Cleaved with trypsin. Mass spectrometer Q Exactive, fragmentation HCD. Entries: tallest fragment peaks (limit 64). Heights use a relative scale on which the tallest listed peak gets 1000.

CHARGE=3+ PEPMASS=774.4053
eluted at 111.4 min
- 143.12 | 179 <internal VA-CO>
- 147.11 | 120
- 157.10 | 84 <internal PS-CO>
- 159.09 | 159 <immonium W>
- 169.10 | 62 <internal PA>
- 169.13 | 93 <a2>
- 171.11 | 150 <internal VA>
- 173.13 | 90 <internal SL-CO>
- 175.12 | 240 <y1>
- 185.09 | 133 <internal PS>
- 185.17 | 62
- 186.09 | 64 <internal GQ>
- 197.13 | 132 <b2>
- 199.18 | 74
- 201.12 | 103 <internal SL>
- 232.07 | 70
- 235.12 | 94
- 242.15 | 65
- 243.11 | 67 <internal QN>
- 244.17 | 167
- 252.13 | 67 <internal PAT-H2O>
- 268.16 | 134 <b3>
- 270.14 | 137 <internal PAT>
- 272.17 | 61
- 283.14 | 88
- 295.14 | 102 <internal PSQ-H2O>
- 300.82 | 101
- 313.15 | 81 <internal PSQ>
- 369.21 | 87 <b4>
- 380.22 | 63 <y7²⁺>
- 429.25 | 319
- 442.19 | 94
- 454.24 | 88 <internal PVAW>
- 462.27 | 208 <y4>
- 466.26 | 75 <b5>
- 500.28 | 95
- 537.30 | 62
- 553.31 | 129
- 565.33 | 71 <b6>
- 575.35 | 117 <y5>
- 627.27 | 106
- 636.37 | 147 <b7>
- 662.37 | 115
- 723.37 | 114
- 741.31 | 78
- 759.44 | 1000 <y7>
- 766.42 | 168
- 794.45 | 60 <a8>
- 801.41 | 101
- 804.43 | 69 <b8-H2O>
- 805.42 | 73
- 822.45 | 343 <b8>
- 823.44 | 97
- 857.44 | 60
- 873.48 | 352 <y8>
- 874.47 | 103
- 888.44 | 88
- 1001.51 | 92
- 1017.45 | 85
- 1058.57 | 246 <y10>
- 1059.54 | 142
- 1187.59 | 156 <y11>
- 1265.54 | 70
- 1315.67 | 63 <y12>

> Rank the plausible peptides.
VPATPVAWPSQEGQNPSLSSIR
Reliability: 99%
Other candidates: none close

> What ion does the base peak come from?
That peak, m/z 759.44, is y7: the last 7 residues (PSLSSIR), charge 1+.